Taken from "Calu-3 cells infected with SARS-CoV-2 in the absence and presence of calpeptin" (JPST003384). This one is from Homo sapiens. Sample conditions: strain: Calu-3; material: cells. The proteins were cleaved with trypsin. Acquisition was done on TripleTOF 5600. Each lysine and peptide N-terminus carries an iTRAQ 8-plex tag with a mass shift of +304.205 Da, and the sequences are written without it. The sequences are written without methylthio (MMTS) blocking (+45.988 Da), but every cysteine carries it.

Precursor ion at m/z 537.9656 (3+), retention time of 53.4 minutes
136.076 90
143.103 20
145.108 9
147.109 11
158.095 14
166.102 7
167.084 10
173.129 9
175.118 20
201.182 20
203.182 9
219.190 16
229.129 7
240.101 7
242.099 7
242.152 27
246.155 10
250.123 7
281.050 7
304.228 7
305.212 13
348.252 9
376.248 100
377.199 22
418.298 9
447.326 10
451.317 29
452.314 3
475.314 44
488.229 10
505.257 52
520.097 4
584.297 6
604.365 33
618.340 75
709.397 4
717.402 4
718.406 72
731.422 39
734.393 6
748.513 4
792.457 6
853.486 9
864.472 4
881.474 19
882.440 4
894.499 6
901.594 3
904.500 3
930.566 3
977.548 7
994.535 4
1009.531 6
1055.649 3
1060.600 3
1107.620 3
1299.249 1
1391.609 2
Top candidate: AVENYLIQMAR
Estimated confidence: 99%
Theoretical neutral mass: 1610.8757 Da; Precursor error: -0.5 ppm; Matched intensity: 69%; Bonds covered: 10 of 10; Protein match: Programmed cell death protein 5 (PDCD5, O14737); Residues: 69-79; Protein's organism: Homo sapiens; Measured neutral mass: 1610.875 Da; Residues the ladder does not order: none
Fragment matches: 136.076 -> Imm-Y, 158.095 -> y1-17, 175.118 -> y1, 229.129 -> y2-17, 246.155 -> y2, 305.212 -> intact tag, 348.252 -> a1, 376.248 -> b1, 377.199 -> y3, 447.326 -> a2, 475.314 -> b2, 488.229 -> y4-17, 505.257 -> y4, 604.365 -> b3, 618.340 -> y5, 718.406 -> b4, 731.422 -> y6, 881.474 -> b5, 894.499 -> y7, 994.535 -> b6, 1107.620 -> b7